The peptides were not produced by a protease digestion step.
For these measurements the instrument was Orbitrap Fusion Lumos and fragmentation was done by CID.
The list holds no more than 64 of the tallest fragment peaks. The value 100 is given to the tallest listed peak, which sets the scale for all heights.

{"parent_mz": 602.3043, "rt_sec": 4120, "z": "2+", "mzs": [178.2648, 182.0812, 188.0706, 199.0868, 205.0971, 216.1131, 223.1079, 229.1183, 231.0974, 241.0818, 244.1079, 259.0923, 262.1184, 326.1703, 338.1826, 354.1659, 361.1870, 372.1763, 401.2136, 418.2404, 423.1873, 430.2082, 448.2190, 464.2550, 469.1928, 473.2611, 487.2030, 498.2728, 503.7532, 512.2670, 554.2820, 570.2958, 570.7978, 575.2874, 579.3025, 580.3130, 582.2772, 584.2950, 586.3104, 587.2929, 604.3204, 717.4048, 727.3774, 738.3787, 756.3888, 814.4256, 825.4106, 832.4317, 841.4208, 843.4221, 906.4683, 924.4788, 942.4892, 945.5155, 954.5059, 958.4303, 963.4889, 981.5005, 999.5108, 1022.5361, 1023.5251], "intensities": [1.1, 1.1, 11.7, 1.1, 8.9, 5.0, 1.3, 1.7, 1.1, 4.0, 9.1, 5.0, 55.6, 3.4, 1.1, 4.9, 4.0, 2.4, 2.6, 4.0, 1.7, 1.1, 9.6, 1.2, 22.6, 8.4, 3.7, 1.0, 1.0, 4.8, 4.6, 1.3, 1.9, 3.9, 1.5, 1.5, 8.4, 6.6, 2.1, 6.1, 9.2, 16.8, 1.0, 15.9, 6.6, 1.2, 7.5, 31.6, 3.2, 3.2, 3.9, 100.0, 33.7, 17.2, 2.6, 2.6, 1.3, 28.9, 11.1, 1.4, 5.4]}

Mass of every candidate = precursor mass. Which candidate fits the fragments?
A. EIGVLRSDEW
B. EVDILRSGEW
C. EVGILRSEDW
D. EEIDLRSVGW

Choose D, EEIDLRSVGW.

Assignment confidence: 99%
Peak assignments: y1+ 205.0971 | y2+ 262.1184 | y3+ 361.1870 | y4+ 448.2190 | y5+ 604.3204 | y6+ 717.4048 | y7+ 832.4317 | y8+ 945.5155 | y8++ 473.2611 | b2+ 259.0923 | b3+ 372.1763 | b4+ 487.2030 | b6+ 756.3888 | b7+ 843.4221 | b8+ 942.4892 | b9+ 999.5108 | y2-H2O+ 244.1079 | y4-H2O+ 430.2082 | y5-H2O+ 586.3104 | y5-NH3+ 587.2929 | y7-H2O+ 814.4256 | y8-H2O++ 464.2550 | b2-H2O+ 241.0818 | b3-H2O+ 354.1659 | b4-H2O+ 469.1928 | b5-H2O+ 582.2772 | b6-H2O+ 738.3787 | b7-H2O+ 825.4106 | b8-H2O+ 924.4788 | b9-H2O+ 981.5005 | a2+ 231.0974 | internal ID 229.1183
Further peaks fit a co-eluting peptide: SYINFELRY (2+), giving y1+ 182.0812 | y2+ 338.1826 | y4+ 580.3130 | y5+ 727.3774 | y6+ 841.4208 | y7+ 954.5059 | b8+ 1023.5251